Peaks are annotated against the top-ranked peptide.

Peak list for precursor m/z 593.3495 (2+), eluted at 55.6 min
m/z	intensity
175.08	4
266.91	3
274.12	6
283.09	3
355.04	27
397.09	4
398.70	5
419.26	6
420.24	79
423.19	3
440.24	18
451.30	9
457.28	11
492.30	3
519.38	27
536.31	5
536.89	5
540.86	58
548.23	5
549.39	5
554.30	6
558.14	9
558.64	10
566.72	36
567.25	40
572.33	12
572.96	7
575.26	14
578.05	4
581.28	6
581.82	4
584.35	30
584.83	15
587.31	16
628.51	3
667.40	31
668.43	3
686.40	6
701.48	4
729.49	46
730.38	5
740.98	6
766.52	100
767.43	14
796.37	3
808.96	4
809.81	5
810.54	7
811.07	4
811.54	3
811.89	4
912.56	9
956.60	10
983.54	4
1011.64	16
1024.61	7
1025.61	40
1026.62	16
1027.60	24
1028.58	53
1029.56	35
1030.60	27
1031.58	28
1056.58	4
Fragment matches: y7+ at 766.52, b1+ at 420.24, b4+ at 729.49, y6+ at 667.40, prec-H2O++ at 584.35, b2+ at 519.38, y4-NH3+ at 440.24, b7+ at 1011.64, y7+ M+1 at 767.43, y4+ at 457.28, b4+ M+1 at 730.38, y1+ at 175.08, a4+ at 701.48, y6+ M+1 at 668.43
Peptide call: [+304.2071]-DVPLPGQR
Confidence in the match: fairly high, 95%
Precursor mass error: +0.5 ppm; Backbone bonds with an ion: 4 of 7; From protein: Putative DeoR-family transcriptional regulator (KY5_5053, A0A291QED3); Residues: 270-277; Order not fixed by the main ion series: P3-L4, P5-Q7

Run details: Derived from Streptomyces formicae. The sample: material: whole-cell biomass; medium: SFM agar; time: 5 days growth. Protease used: trypsin. The measurements used Orbitrap Eclipse as the mass spectrometer and CID for fragmentation. Fragments were measured at unit resolution, so match them within 0.5 m/z.